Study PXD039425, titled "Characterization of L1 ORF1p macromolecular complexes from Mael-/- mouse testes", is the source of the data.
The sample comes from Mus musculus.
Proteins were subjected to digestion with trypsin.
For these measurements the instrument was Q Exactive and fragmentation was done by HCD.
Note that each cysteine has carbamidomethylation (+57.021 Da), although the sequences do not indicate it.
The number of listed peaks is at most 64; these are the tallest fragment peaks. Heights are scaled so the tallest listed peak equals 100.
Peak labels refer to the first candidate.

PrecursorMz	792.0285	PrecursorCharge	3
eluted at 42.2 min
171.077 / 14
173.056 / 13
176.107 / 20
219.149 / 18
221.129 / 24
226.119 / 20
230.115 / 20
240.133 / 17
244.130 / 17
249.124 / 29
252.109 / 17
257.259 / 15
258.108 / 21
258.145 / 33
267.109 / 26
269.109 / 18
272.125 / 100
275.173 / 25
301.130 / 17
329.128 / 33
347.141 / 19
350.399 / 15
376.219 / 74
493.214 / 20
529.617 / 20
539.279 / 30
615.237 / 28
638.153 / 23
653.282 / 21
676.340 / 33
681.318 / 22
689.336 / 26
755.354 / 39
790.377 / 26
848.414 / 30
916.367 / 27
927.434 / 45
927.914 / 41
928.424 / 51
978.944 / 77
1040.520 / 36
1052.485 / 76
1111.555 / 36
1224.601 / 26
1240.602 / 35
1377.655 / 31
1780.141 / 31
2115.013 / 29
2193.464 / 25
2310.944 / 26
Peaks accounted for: 173.06 -> b2, 244.13 -> a3, 258.15 -> y2-NH3, 272.13 -> b3, 275.17 -> y2, 376.22 -> y3, 539.28 -> y4, 676.34 -> y5, 689.34 -> y11 2+, 790.38 -> y6, 927.43 -> y7, 927.91 -> y15 2+, 928.42 -> y15 2+ M+1, 1040.52 -> y8, 1111.56 -> y9, 1240.60 -> y10, 1377.66 -> y11
Assignment: GDVFTCSVMHEALHNHYTQK (99%)
Modified residues: only the fixed ones; Chemical formula: C102H152N30O32S2; Intensity explained: 43%; Cleavages seen: 13 of 19; Residues whose order the peaks leave open: G1-D2, F4-T5, C6-M9, Q19-K20